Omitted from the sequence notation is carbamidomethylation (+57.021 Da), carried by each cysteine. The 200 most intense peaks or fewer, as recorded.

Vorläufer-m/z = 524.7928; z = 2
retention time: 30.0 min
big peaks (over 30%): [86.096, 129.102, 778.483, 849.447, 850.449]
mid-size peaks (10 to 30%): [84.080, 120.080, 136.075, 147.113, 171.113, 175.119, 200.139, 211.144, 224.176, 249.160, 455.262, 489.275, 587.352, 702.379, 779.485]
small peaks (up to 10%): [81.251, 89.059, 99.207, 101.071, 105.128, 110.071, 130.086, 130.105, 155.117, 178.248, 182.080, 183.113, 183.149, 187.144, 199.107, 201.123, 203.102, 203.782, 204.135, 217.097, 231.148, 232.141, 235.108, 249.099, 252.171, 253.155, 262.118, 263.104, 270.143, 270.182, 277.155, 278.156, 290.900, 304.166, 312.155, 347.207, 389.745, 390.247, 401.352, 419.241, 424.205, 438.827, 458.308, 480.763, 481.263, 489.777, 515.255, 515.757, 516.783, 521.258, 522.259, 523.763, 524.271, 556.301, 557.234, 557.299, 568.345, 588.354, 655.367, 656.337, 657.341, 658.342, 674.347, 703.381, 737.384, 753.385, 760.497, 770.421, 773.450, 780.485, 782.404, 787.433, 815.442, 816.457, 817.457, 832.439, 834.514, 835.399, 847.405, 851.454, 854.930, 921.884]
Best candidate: AKFDELLGR - very strong
Modifications: none
Monoisotopic mass: 1047.5713 Da
Precursor error: -0.2 ppm
Share of listed intensity explained: 39%
Backbone bonds with an ion: 7 of 8
Neutral mass: 1047.571 Da
Residues whose order the peaks leave open: none
Fragment assignments: 175.12 y1 | 232.14 y2 | 458.31 y4 | 587.35 y5 | 702.38 y6 | 849.45 y7 | 489.28 y8++ | 200.14 b2 | 347.21 b3 | 480.76 y8-NH3++ | 183.11 b2-NH3 | 84.08 imm(K-NH3) | 86.10 imm(L/I) | 120.08 imm(F) | 481.26 y8-NH3++ M+1 | 489.78 y8++ M+1 | 588.35 y5 M+1 | 703.38 y6 M+1 | 850.45 y7 M+1 | 851.45 y7 M+2

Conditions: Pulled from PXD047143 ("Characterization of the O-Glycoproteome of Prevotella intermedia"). Species sampled: Prevotella intermedia ATCC 25611 = DSM 20706. Conditions of this sample: strain: ATCC 25611. The peptides come from proteins digested with trypsin. The instrument was Orbitrap Fusion Lumos.